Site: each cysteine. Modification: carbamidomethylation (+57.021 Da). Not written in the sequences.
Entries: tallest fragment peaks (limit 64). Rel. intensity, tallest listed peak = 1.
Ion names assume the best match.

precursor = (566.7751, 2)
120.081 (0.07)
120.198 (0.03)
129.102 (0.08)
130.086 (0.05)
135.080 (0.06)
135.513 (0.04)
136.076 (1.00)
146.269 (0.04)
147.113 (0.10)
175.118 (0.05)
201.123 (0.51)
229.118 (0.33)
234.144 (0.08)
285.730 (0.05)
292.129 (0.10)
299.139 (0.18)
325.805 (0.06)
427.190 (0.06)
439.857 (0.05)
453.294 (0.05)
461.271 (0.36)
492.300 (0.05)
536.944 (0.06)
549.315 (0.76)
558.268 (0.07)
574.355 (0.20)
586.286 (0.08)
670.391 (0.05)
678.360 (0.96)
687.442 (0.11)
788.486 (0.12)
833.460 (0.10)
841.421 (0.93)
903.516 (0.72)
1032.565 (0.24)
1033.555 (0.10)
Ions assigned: 175.118 y1; 549.315 y5; 678.360 y6; 841.421 y7; 292.129 b3; 558.268 precursor-NH3(2+); 120.081 imm. F; 136.076 imm. Y
Top candidate: AGYYEGGIFR [99%]
Mods: none; Theoretical neutral mass: 1131.5349 Da; Precursor error: +0.7 ppm; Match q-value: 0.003; Source protein: Protein crossbronx homolog (LOC113501198, A0A7E5WCD7); Position in protein: 60-69; Neutral mass: 1131.536 Da; Order not shown by the fragments: A1-Y3, G6-F9

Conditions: Species in the dataset: Spodoptera frugiperda and Trichoplusia ni. Experimental condition: strain: High Five; material: cells; extract: tryptic peptides, high pH reversed-phase prefractionated; method: MaxQuant Andromeda peak list, HCD FTMS. Enzyme: trypsin. Multiply charged fragments may be listed at their singly charged m/z, since the data were charge-deconvoluted.